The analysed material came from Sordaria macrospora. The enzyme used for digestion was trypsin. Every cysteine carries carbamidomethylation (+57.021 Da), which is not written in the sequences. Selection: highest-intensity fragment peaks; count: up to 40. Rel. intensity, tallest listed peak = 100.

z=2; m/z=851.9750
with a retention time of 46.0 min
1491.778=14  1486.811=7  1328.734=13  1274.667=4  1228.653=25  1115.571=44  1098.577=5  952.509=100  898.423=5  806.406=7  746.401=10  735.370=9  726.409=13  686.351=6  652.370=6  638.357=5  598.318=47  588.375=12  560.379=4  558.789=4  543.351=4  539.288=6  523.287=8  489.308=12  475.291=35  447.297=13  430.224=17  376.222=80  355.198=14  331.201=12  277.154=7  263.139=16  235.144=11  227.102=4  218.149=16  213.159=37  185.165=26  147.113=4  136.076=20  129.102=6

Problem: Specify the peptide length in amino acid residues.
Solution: 15 residues in total.

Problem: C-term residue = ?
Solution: Lysine (K)

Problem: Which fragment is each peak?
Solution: 129.102 is y1-H2O, 136.076 is imm(Y), 147.113 is y1, 185.165 is a2, 213.159 is b2, 218.149 is y2, 227.102 is internal PE, 235.144 is internal YV-CO, 263.139 is internal YV, 277.154 is internal IY, 355.198 is y7-NH3 2+, 376.222 is b3, 430.224 is y4, 447.297 is a4, 475.291 is b4, 489.308 is internal IYVL, 523.287 is internal PEKPA, 539.288 is internal YVLY, 560.379 is a5, 588.375 is b5, 598.318 is y6, 726.409 is y7, 952.509 is y9, 1115.571 is y10, 1228.653 is y11

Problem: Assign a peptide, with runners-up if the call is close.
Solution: VIYVLYPEKPAPDAK
P(correct): 99%
Could also be: nothing close

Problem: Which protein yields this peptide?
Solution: MYG1 protein (SMACR_06284, A0A8S9A3L3), residues 274 to 288.

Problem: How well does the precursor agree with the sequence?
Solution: We calculate m/z 851.9744, so the error is +0.8 ppm.

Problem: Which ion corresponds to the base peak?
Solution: The peak at m/z 952.509 is the ion y9, which here means the last 9 residues (PEKPAPDAK), charge 1+.

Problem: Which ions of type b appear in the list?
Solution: b2, b3, b4 and b5.